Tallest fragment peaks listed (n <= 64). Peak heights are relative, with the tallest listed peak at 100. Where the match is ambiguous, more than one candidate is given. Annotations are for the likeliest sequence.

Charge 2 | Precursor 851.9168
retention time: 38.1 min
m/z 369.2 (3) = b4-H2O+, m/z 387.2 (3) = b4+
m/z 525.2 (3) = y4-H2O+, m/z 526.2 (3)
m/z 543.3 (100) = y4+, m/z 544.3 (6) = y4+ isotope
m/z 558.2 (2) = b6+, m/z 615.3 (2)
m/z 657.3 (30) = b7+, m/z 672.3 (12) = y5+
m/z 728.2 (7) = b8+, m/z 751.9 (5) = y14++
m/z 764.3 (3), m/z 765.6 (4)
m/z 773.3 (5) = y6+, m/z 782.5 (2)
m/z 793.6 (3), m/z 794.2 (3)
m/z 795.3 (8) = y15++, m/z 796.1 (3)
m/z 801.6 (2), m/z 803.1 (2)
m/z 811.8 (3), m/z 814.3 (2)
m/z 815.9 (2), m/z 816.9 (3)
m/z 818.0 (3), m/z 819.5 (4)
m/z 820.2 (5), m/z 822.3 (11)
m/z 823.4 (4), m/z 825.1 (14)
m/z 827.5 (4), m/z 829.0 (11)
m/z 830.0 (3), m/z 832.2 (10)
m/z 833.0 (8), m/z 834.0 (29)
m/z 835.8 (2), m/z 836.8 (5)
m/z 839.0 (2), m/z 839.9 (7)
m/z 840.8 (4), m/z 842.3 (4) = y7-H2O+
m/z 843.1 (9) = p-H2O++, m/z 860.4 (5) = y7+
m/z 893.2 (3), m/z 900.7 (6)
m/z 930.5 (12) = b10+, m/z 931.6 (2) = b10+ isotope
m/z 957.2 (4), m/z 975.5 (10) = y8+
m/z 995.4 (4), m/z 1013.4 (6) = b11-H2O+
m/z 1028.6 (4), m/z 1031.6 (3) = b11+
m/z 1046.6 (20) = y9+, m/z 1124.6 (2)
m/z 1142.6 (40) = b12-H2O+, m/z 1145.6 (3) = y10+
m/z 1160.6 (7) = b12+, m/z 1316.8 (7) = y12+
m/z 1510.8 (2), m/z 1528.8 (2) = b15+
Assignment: [Acetyl]-ASSVGNVADSTEPTK[Acetyl]R (prob. 0.99)
Share of listed intensity explained: 62%
Cleavages seen: 11 of 15
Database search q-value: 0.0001
Source protein: UDP-N-acetylglucosamine--peptide N-acetylglucosaminyltransferase 110 kDa subunit (OGT, O15294)
Protein's organism: Homo sapiens
Measured neutral mass: 1701.819 Da

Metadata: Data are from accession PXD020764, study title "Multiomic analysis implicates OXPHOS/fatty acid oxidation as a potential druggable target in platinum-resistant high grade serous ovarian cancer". This sample is of Homo sapiens origin. Cell lysates digested, acetyl-lysine peptides enriched with an antibody, TMT-10plex labelled with a pooled bridge channel, analysed by LC-MS/MS on an Orbitrap Fusion. Experimental condition: material: cells; health: high grade serous ovarian cancer; extract: acetyl-lysine peptide enrichment (acetylome); multiplexed conditions: cell line pairs (platinum-sensitive and resistant), carboplatin 8 h, 24 h or vehicle, plus bridge channel. Protease for the digest: trypsin. Tandem mass spectra were obtained on Orbitrap Fusion by means of CID fragmentation. Expect fragment mass errors of up to 0.5 m/z.